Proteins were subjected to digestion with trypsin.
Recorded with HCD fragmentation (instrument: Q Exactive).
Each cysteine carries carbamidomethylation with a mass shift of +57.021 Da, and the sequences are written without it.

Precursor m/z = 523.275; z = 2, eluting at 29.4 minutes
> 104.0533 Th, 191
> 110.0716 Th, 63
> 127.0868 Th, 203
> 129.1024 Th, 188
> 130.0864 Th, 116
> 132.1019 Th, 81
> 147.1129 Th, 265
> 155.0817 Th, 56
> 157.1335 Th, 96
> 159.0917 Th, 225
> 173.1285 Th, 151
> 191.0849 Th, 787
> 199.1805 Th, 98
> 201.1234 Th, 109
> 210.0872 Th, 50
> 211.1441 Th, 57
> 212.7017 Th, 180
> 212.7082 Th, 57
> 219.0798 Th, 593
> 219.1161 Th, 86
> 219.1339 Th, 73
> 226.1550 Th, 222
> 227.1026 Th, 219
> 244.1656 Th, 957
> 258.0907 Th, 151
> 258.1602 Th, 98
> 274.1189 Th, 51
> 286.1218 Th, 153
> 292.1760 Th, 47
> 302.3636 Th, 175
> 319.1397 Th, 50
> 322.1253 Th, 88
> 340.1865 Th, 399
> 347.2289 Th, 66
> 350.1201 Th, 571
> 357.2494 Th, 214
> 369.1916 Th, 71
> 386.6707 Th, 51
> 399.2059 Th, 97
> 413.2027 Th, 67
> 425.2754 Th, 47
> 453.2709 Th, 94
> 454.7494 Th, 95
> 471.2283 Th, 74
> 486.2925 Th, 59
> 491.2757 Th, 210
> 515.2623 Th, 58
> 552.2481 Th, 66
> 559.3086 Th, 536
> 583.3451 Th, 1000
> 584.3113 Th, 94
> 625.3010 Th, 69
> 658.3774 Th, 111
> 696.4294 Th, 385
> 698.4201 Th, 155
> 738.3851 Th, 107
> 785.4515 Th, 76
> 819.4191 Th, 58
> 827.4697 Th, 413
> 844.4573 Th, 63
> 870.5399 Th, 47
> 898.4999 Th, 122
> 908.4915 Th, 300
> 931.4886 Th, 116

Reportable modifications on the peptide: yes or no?
Reportable modification: yes; oxidation on M1.

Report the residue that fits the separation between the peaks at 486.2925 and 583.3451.
The observed gap, 97.0526, agrees with the residue mass of proline (P), 97.0528.

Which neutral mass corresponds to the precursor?
First m/z − 1.00728, then × 2: 1044.535 Da.

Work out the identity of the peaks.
[(104.0533, "M immonium"), (129.1024, "y1-H2O"), (130.0864, "y1-NH3"), (147.1129, "y1"), (155.0817, "b2-CH4SO"), (191.0849, "a2"), (211.1441, "int. LP"), (219.0798, "b2"), (226.1550, "y2-H2O"), (227.1026, "int. PE"), (244.1656, "y2"), (286.1218, "b3-CH4SO"), (292.1760, "y5++"), (322.1253, "a3"), (340.1865, "int. LPE"), (350.1201, "b3"), (357.2494, "y3"), (399.2059, "b4-CH4SO"), (453.2709, "int. LPEL"), (471.2283, "int. MLPE"), (486.2925, "y4"), (491.2757, "precursor-CH4SO++"), (583.3451, "y5"), (625.3010, "b6-CH4SO"), (696.4294, "y6"), (738.3851, "b7-CH4SO"), (827.4697, "y7"), (898.4999, "y8")]

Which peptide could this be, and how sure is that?
M(ox)AMLPELPK (almost certain)

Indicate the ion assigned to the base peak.
m/z 583.3451 is labelled y5, which refers to the last 5 residues (PELPK), charge 1+.

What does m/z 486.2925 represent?
For m/z 486.2925, the assignment is y4: the last 4 residues (ELPK), charge 1+.